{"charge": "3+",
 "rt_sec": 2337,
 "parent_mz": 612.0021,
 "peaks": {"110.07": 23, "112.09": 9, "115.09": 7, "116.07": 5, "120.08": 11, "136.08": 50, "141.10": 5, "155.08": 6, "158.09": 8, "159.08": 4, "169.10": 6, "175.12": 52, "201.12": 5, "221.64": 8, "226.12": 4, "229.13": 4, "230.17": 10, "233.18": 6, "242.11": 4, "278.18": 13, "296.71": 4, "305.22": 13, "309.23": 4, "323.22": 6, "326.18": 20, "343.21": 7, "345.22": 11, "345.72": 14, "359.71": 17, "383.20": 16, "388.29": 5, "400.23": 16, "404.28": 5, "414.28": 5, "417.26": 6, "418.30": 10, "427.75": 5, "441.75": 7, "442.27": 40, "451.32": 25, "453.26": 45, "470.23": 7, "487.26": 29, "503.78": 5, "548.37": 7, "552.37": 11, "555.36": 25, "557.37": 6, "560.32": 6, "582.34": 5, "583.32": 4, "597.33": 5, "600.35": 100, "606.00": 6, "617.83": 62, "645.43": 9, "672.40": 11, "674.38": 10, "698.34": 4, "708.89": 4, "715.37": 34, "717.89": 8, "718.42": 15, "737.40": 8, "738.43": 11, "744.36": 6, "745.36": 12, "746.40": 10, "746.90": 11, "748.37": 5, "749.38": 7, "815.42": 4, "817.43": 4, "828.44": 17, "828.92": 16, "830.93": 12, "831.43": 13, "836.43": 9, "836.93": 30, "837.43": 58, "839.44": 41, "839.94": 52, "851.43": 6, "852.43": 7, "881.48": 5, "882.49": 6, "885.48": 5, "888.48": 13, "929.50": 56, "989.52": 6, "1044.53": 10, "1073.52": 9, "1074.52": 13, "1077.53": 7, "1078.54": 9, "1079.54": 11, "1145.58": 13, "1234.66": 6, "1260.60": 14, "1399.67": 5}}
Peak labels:
- 600.35: y6+
- 617.83: b8++
- 929.50: y9+
- 175.12: y1+
- 453.26: b5++
- 715.37: y7+
- 487.26: y5+
- 326.18: y3-NH3+
- 383.20: y4-NH3+
- 400.23: y4+
- 1260.60: y12+
- 1145.58: y11+
- 888.48: b5-NH3+
- 305.22: intact tag
- 345.22: b3++
- 746.90: b11++ isotope
- 672.40: b3-NH3+
- 418.30: b1+
- 746.40: b11++
- 674.38: b9++
- 1044.53: y10+
- 112.09: immonium R-NH3
- 158.09: y1-NH3+
- 737.40: b11-H2O++
- 717.89: b10++
- 343.21: y3+
- 470.23: y5-NH3+
- 557.37: b2-NH3+
- 155.08: int GP
- 560.32: b7++
- 1234.66: b8+
- 169.10: int PA
- 606.00: parent-H2O+++
- 989.52: b6-NH3+
- 1399.67: y13-NH3+
- 503.78: b6++
- 201.12: int LS
- 141.10: int PA-CO
- 582.34: y6-H2O+
- 708.89: b10-H2O++
- 583.32: y6-NH3+
- 698.34: y7-NH3+
- 242.11: int SGP
- 226.12: int GPA
- 229.13: y2-NH3+
Peptide candidates:
#1 (tmtpro)-LRDTDTLDLSGPAR (confidence 99%)
Modifications: a TMTpro tag on the N-terminus
Monoisotopic mass: 1832.9917 Da
Share of listed intensity explained: 49%
Cleavages seen: 12 of 13
Protein match: Pre-mRNA-splicing factor ATP-dependent RNA helicase DHX16 (DHX16, O60231)
Order taken from the database: P12-A13

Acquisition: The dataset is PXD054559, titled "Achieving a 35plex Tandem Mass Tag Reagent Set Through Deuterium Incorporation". The biological material was derived from Homo sapiens. Sample details: material: cells. The digesting enzyme was trypsin. Precursors were fragmented using HCD.